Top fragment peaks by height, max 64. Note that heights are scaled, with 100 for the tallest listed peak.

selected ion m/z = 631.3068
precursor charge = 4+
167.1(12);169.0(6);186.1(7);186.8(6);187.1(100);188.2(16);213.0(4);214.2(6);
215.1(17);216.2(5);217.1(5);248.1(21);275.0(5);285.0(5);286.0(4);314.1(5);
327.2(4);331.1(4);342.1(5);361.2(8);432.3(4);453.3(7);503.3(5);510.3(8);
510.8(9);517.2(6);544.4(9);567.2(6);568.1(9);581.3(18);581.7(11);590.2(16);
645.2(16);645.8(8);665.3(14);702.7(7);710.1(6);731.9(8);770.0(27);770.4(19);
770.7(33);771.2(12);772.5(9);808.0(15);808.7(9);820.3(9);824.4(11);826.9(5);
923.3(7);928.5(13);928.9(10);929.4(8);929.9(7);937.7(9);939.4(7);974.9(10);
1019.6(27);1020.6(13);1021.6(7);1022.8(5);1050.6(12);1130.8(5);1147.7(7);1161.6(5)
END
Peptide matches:
- TLDTVHH[Carbamidomethyl]DDFHQPNFTGAAITK: speculative
- TLDTVHHDDFH[Carbamidomethyl]QPNFTGAAITK: speculative
- TLDTVHHDD[Carbamidomethyl]FHQPNFTGAAITK: speculative
- TLDTVHHD[Carbamidomethyl]DFHQPNFTGAAITK: speculative
Neutral mass: 2521.198 Da
Annotation (best match): 187.1 a2, 1019.6 y10, 770.0 y20^3, 248.1 y2, 215.1 b2, 808.0 y21^3, 665.3 y17^3, 928.5 y16^2, 1020.6 y10+i, 361.2 y3, 731.9 y19^3, 1147.7 y11, 503.3 y5, 432.3 y4

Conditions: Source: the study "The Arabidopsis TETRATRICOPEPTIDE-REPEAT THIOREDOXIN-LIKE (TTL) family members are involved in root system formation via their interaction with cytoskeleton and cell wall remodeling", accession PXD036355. The sample was prepared from Arabidopsis thaliana. Proteins were subjected to digestion with trypsin. MS/MS acquired on Orbitrap Fusion. Low-resolution MS/MS; allow 0.5 m/z on fragment masses.